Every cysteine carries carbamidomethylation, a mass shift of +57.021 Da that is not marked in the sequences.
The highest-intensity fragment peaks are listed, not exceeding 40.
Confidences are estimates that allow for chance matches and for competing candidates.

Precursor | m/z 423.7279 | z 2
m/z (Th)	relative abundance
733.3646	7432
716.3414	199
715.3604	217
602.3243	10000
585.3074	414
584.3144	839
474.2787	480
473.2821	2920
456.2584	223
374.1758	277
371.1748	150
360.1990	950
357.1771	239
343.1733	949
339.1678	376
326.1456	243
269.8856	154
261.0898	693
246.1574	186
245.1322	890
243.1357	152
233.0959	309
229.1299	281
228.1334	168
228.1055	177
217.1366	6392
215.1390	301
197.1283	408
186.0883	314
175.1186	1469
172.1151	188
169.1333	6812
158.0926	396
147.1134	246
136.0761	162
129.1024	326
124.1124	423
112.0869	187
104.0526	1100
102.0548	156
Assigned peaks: 102.0548 = E immonium | 104.0526 = M immonium | 112.0869 = R-NH3 immonium | 158.0926 = y1-NH3 | 175.1186 = y1 | 186.0883 = int NA | 215.1390 = int EI-CO | 217.1366 = a2 | 228.1334 = int IN | 229.1299 = y2-NH3 | 233.0959 = int ME-CO | 243.1357 = int EI | 245.1322 = b2 | 246.1574 = y2 | 261.0898 = int ME | 339.1678 = int EIN-H2O | 343.1733 = y3-NH3 | 357.1771 = int EIN | 360.1990 = y3 | 374.1758 = b3 | 456.2584 = y4-NH3 | 473.2821 = y4 | 584.3144 = y5-H2O | 602.3243 = y5 | 715.3604 = y6-H2O | 716.3414 = y6-NH3 | 733.3646 = y6
Best candidate: IMEINAR
Conf.: confident
PTMs: none
Mass error: -2.0 ppm
Matched intensity: 79%
Cleavages seen: 6 of 6
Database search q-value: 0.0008

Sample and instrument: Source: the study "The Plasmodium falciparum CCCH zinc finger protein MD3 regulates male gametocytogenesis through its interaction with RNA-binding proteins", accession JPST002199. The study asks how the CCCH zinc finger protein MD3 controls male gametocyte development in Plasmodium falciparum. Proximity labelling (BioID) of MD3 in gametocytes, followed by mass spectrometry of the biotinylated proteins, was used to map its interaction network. Proteins were proteolysed with trypsin. The spectra were recorded with HCD fragmentation.